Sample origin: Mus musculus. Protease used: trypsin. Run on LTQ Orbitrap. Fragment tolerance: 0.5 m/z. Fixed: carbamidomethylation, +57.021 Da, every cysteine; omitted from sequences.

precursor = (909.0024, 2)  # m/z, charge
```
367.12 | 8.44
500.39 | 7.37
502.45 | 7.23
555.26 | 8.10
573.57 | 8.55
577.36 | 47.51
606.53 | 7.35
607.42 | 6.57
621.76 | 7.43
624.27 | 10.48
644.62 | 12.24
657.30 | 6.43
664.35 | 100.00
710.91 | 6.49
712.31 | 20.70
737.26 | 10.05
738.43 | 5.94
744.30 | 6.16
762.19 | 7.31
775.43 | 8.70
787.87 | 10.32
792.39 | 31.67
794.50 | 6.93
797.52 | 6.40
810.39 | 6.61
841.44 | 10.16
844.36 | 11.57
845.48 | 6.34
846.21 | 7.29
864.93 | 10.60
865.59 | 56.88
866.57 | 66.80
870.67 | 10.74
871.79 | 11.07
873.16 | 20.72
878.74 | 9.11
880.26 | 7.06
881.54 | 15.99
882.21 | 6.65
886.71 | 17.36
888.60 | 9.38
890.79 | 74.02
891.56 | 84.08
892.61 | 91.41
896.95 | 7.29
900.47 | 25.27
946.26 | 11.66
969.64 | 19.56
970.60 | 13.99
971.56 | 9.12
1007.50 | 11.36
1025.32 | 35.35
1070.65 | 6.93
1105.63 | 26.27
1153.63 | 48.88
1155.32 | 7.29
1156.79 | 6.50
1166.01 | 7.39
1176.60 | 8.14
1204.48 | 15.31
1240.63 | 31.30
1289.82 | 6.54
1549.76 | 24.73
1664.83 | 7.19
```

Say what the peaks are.
367.12 [y3], 577.36 [y5], 664.35 [y6], 712.31 [b7], 775.43 [y7-NH3], 792.39 [y7], 841.44 [b8], 1007.50 [b10-H2O], 1025.32 [b10], 1105.63 [y10], 1153.63 [b11], 1240.63 [b12], 1549.76 [b15], 1664.83 [b16]

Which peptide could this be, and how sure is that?
DGLLDVVEALQSPLVDK[Label:13C(6)]
Chance of being right: 99%
Next best: -

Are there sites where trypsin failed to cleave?
No missed cleavages.

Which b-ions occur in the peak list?
b7, b8, b10, b11, b12, b15 and b16.

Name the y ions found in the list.
y3, y5, y6, y7 and y10.

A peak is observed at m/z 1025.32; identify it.
The peak at m/z 1025.32 comes from b10, that is, the first 10 residues (DGLLDVVEAL), charge 1+.